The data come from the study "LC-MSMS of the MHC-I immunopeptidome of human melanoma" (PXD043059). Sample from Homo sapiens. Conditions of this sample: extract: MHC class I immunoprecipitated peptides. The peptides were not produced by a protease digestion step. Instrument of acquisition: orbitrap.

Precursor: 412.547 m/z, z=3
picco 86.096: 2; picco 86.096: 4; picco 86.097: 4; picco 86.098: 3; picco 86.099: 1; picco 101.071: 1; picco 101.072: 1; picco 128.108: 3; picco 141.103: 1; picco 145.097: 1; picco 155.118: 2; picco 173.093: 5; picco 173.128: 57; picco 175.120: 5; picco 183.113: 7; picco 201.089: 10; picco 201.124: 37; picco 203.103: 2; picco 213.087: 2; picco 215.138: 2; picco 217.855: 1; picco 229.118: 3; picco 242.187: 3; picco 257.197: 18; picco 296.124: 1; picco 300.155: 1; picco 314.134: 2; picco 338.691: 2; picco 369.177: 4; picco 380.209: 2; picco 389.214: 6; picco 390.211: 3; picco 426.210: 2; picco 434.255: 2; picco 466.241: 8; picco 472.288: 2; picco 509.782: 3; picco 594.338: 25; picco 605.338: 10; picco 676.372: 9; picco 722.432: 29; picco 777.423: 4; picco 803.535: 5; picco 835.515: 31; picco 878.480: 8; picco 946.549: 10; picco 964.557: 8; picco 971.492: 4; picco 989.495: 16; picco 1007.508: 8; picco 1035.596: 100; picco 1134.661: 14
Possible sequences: {"DLETTASKTNR": "99%"}
Modified residues: none
Monoisotopic mass: 1234.6153 Da
Share of listed intensity explained: 23%
Bond coverage: 7 of 10
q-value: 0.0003
Source protein: ARF GTPase-activating protein GIT2 (GIT2, Q14161)
Observed mass: 1234.619 Da
Fragment assignments: a2 = 201.124; y9-H2O = 989.495; y5 = 605.338; y6 = 676.372; y8 = 878.480; y9 = 1007.508; y7^2 = 389.214; y1 = 175.120; y7 = 777.423; L/I immonium = 86.096; y3 = 390.211; b2 = 229.118; y7-H2O^2 = 380.209; y6^2 = 338.691
Further peaks fit a co-eluting peptide: TVAEIKKQYR, 3+, precursor 412.58. Ions: y3 = 466.241; y4 = 594.338; y5 = 722.432; y6 = 835.515; y7 = 964.557; y8 = 1035.596; y9 = 1134.661